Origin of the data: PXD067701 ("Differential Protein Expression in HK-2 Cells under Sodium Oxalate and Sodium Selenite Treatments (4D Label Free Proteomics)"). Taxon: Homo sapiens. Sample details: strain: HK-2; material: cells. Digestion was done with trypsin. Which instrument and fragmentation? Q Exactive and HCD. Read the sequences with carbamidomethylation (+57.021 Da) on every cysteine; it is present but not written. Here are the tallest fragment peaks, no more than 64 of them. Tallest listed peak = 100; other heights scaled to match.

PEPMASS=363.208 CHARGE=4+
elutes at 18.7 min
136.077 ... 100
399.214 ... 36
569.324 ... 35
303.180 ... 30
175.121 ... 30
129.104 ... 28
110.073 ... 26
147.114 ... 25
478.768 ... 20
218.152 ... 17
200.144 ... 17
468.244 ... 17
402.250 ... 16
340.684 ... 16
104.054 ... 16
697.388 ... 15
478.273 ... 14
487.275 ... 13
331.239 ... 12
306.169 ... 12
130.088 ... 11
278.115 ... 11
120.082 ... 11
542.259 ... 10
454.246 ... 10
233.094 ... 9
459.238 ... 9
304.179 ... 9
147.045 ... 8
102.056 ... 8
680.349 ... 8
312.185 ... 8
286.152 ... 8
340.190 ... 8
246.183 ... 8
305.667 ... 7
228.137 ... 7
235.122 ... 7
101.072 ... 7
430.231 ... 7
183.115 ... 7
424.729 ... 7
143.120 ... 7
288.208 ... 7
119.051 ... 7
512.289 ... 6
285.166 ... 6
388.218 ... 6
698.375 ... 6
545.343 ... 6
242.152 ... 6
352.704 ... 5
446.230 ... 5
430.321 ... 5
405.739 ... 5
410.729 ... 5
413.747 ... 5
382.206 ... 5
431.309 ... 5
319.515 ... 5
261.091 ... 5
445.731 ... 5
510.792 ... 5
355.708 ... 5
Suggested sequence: GDAHLRPTSLVQR
ID confidence: very likely, 90%
Intensity explained: 19%; Cleavages seen: 5 of 12; Measured neutral mass: 1448.803 Da
Fragment matches: 303.180: y2; 175.121: y1; 110.073: imm(H); 468.244: b9^2; 402.250: y3; 459.238: b9-H2O^2; 286.152: y2-NH3; 101.072: imm(Q); 424.729: b8^2